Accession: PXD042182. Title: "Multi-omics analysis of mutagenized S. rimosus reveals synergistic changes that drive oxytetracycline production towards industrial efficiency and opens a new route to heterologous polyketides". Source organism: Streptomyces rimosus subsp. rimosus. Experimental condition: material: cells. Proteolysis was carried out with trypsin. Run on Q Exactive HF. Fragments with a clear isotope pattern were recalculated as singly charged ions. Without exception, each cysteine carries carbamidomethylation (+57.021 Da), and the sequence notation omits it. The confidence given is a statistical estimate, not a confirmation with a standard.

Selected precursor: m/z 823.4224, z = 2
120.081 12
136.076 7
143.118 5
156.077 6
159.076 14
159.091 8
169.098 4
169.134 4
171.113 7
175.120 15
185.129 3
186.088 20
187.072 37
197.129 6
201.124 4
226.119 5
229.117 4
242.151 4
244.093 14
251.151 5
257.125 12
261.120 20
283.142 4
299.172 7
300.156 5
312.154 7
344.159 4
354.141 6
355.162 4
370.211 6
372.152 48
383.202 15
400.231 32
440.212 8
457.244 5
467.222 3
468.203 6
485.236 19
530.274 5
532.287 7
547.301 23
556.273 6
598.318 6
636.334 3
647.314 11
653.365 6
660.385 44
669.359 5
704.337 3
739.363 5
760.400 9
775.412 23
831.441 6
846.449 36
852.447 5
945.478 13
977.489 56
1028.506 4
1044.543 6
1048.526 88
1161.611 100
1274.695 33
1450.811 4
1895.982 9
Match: DAGQILAMADIFPGAR, probability 99%
Modifications: none | Molecular formula: C72H116N20O22S | Error: +0.5 ppm | Matched intensity: 78% | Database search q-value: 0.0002 | Protein: tRNA (adenine(58)-N(1))-methyltransferase TrmI (trmI, A0ABY3ZB07) | Residues: 94-109 | Precursor neutral mass: 1644.830 Da | Residues whose order the peaks leave open: D1-A2, P13-A15
Peak identities: 120.081 (Imm-F), 159.076 (a_2), 175.120 (y_1), 185.129 (int. LA), 186.088 (int. GQ), 187.072 (b_2), 201.124 (int. DI-CO), 226.119 (int. PGA), 229.117 (int. DI), 242.151 (int. QI), 244.093 (b_3), 257.125 (int. AGQ), 299.172 (int. GQI), 300.156 (int. ADI), 344.159 (a_4), 354.141 (b_4-H2O), 370.211 (int. AGQI), 372.152 (b_4), 383.202 (y_4-NH3), 400.231 (y_4), 457.244 (a_5), 467.222 (b_5-H2O), 485.236 (b_5), 530.274 (y_5-NH3), 547.301 (y_5), 598.318 (b_6), 660.385 (y_6), 669.359 (b_7), 775.412 (y_7), 846.449 (y_8), 977.489 (y_9), 1048.526 (y_10), 1161.611 (y_11), 1274.695 (y_12)